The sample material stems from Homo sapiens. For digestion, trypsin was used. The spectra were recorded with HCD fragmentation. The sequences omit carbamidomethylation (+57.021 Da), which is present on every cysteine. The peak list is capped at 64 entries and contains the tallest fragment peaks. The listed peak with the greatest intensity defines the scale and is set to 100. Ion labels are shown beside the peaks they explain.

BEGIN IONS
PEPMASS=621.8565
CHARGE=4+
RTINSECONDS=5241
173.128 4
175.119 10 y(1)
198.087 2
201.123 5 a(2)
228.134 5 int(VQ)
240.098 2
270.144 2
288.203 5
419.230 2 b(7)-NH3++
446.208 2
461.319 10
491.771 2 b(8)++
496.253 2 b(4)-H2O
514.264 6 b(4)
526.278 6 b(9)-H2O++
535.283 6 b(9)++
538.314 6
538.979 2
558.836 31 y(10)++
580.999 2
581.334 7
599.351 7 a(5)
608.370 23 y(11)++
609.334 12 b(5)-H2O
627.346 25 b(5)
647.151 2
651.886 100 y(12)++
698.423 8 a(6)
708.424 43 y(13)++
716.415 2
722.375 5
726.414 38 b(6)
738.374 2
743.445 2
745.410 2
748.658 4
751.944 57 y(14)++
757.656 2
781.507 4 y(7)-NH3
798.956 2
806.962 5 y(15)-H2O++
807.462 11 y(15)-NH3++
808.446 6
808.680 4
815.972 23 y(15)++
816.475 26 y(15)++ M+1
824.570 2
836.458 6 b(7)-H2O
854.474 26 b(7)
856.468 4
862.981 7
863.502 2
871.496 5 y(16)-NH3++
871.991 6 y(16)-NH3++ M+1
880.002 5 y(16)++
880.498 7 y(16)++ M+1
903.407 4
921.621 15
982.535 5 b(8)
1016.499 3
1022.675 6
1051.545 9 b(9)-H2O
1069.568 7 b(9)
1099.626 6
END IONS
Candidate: EVREIVQQSLSVGNFAARLLVR
How sure: 90%
PTMs: none; Elemental formula: C109H186N34O32; Calculated monoisotopic mass: 2483.3972 Da; Protein: BEN domain-containing protein 3 (BEND3, Q5T5X7); Neutral mass: 2483.397 Da